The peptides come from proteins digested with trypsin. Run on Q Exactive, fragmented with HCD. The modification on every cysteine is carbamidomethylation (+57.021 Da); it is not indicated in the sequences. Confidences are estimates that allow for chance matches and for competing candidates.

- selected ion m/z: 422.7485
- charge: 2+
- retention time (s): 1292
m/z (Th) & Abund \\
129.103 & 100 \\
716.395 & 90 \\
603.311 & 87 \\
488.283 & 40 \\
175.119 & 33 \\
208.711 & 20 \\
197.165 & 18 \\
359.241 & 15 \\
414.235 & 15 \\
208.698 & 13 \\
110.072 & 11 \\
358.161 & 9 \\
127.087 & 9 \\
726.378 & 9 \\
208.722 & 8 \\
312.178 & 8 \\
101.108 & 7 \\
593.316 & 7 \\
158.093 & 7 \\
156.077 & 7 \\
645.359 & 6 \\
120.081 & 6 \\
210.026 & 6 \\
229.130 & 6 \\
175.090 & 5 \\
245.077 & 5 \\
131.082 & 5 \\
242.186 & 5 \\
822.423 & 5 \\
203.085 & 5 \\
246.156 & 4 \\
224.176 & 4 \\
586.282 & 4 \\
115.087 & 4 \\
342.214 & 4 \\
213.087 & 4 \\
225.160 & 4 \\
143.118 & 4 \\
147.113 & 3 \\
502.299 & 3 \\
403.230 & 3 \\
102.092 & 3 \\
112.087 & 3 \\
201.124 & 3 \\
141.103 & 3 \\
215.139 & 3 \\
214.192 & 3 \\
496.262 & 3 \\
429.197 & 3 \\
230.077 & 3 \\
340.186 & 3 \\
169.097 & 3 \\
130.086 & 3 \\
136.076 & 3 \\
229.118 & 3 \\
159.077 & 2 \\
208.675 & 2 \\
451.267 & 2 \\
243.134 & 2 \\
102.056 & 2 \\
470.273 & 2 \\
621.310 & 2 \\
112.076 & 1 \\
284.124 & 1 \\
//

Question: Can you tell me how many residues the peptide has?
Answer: Its length is 7 residues.

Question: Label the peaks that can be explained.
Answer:
a1: 101.108
imm. E: 102.056
imm. R-NH3: 112.087
y1-NH3: 158.093
y1: 175.119
internal-LD-CO: 201.124
a2: 214.192
internal-EL-CO: 215.139
b2-H2O: 224.176
b2-NH3: 225.160
internal-LD: 229.118
y2-NH3: 229.130
b2: 242.186
internal-EL: 243.134
internal-DE: 245.077
y2: 246.156
b3-NH3: 340.186
y3-NH3: 342.214
internal-LDE: 358.161
y3: 359.241
parent-NH3 2+: 414.235
internal-DELA: 429.197
y4-H2O: 470.273
y4: 488.283
y5-NH3: 586.282
y5: 603.311
y6: 716.395

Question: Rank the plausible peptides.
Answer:
* KLDELAR | very high